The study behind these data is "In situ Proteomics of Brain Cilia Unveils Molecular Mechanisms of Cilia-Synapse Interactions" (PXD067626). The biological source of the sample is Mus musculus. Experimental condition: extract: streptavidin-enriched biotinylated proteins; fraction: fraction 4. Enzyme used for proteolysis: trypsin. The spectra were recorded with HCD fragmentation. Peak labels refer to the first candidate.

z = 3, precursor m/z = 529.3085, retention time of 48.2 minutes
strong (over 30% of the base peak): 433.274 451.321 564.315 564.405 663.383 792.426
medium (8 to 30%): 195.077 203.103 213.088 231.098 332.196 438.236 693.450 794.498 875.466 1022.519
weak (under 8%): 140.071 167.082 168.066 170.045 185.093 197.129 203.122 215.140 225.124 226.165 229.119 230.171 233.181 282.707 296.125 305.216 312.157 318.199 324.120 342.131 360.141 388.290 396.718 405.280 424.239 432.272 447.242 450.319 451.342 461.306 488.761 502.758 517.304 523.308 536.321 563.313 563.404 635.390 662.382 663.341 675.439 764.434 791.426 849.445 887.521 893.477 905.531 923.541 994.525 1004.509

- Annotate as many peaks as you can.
  451.321	y1 +K(tmtpro)
226.165	y1^2+
564.405	y2 +L
282.707	y2^2+
693.450	y3 +E
794.498	y4 +T
923.541	y5 +E
433.274	b1 +(tmtpro)-Q
564.315	b2 +M
663.383	b3 +V
792.426	b4 +E
893.477	b5 +T
1022.519	b6 +E
675.439	y3-H2O
905.531	y5-H2O
875.466	b5-H2O
1004.509	b6-H2O
405.280	a1
536.321	a2
635.390	a3
764.434	a4
994.525	a6
523.308	precursor-H2O^3+
203.103	internal ET-CO
213.088	internal ET-H2O
229.119	internal VE
231.098	internal ET
342.131	internal ETE-H2O
360.141	internal ETE
305.216	whole tag

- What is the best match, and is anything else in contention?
  (tmtpro)-QMVETELK(tmtpro) - secure, 99%

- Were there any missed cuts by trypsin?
  Missed cleavages: none.